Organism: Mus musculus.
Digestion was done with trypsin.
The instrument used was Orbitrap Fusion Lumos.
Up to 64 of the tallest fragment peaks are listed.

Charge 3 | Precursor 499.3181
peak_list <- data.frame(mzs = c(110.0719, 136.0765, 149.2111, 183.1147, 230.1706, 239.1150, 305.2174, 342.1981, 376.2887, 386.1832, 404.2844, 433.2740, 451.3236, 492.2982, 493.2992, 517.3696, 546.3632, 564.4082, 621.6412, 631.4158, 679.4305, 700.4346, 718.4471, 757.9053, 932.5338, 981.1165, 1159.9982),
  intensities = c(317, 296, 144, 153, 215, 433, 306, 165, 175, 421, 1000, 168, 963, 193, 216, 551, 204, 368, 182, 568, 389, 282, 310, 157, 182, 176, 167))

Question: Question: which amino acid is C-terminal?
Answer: Lysine (K).

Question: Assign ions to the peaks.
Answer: y1 = 451.3236, y2 = 564.4082, y3 = 679.4305, y5(2+) = 433.2740, b1 = 404.2844, b2 = 517.3696, b3 = 631.4158, b4 = 718.4471, b6 = 932.5338, b4-H2O = 700.4346, a1 = 376.2887, cleaved tag = 305.2174

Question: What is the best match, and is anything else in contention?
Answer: [TMTpro]-VINSVDIK[TMTpro]
Match probability: 0.99

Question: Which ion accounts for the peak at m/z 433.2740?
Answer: That peak, m/z 433.2740, is y5(2+): the last 5 residues (SVDIK), charge 2+.

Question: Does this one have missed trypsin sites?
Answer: There are none.

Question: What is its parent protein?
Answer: WD repeat-containing protein 1 (Wdr1, O88342), residues 148 to 155.